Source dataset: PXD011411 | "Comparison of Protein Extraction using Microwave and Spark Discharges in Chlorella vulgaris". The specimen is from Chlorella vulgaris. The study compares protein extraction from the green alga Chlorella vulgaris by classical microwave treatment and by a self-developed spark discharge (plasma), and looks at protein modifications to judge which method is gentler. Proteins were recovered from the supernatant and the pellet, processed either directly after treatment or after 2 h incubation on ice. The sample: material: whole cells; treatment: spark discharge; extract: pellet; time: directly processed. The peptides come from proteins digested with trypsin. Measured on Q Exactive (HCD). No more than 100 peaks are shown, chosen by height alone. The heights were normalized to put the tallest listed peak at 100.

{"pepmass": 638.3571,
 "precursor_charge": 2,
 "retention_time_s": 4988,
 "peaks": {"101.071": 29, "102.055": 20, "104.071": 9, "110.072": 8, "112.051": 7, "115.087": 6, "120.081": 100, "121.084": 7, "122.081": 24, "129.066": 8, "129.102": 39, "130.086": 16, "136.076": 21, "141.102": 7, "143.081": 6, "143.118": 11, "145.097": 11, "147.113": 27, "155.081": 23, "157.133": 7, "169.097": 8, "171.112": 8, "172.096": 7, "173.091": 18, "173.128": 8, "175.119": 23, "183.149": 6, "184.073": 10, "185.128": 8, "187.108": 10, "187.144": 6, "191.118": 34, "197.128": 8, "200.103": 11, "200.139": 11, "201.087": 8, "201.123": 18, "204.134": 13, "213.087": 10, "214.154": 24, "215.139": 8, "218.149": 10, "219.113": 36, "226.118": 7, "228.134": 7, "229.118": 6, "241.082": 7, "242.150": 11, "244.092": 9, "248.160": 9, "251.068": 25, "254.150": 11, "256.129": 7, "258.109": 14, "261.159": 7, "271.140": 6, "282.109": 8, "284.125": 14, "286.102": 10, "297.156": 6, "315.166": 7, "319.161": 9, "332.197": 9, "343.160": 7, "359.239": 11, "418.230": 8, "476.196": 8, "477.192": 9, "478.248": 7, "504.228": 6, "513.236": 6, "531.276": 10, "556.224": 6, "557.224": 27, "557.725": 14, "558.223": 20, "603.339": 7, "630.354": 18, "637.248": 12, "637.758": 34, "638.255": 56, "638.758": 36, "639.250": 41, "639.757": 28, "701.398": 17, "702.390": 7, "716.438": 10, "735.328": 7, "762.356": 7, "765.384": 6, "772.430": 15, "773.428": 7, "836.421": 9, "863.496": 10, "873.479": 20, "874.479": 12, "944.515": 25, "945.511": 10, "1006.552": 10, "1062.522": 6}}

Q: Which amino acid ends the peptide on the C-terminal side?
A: The residue is arginine (R).

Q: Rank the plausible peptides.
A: {"AFIATAAGVDIAR": "99%"}

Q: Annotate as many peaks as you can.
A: 120.081 [immonium F] | 219.113 [b2] | 191.118 [a2] | 944.515 [y10] | 175.119 [y1] | 873.479 [y9] | 630.354 [y6] | 701.398 [y7] | 772.430 [y8] | 874.479 [y9 13C] | 200.103 [int. AAG] | 359.239 [y3] | 945.511 [y10 13C] | 332.197 [b3] | 773.428 [y8 13C] | 343.160 [int. AGVD] | 121.084 [immonium F 13C] | 228.134 [int. AGV] | 315.166 [int. ATAA]

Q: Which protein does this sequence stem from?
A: Uncharacterized protein (D9Q98_008085, A0A9D4TG27), residues 61 to 73.

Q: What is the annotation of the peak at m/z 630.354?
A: Identity of m/z 630.354: y6 - the last 6 residues (GVDIAR), charge 1+.

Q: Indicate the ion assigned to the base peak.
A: Assignment for m/z 120.081: immonium F, i.e. the immonium ion of phenylalanine.

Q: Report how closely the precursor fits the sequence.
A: With a calculated m/z of 638.3564, the error comes to +1.1 ppm.